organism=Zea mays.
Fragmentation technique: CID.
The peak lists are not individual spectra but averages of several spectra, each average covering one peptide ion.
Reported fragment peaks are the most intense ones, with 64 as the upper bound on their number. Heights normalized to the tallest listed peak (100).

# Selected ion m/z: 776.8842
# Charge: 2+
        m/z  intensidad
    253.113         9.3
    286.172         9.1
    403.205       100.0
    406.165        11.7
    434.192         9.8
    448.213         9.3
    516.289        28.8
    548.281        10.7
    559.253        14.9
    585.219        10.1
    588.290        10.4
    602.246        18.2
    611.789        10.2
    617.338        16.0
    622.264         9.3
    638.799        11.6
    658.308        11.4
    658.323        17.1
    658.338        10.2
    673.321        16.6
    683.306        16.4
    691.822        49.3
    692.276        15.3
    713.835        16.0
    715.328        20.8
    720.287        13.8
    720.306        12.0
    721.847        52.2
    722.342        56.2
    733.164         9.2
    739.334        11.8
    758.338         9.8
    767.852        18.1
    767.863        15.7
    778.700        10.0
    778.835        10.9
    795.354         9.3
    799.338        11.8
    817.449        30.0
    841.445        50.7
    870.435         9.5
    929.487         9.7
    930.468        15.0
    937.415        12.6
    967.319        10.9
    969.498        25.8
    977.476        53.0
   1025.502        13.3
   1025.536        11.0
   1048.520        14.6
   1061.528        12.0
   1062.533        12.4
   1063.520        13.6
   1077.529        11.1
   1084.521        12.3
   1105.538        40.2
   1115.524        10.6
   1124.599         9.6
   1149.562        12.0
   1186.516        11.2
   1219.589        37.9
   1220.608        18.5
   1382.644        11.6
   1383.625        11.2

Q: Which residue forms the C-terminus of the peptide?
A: Arginine (R)

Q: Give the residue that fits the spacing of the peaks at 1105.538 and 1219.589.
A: Here the gap is 114.051, a match for asparagine (N) with its residue mass of 114.043.

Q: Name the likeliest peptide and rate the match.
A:
1) AVYNGAC[Carbamidomethyl]SLTLPMR (secure, 99%)

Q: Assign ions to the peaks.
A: {"y3": 403.205, "y8": 977.476, "y12^2+": 691.822, "y10": 1105.538, "y11": 1219.589, "y7": 817.449, "y4": 516.289, "y11 13C": 1220.608, "y12-17^2+": 683.306, "y5": 617.338, "prec-18^2+": 767.863, "b6-17": 559.253, "y9": 1048.520, "int YNGA": 406.165, "y12": 1382.644, "y12 13C": 1383.625, "int VYNG": 434.192, "b4": 448.213}

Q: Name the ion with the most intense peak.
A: m/z 403.205 represents y3, namely the last 3 residues (PMR), charge 1+.

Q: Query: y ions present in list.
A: y3, y4, y5, y7, y8, y9, y10, y11 and y12.

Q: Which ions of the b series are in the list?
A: b4.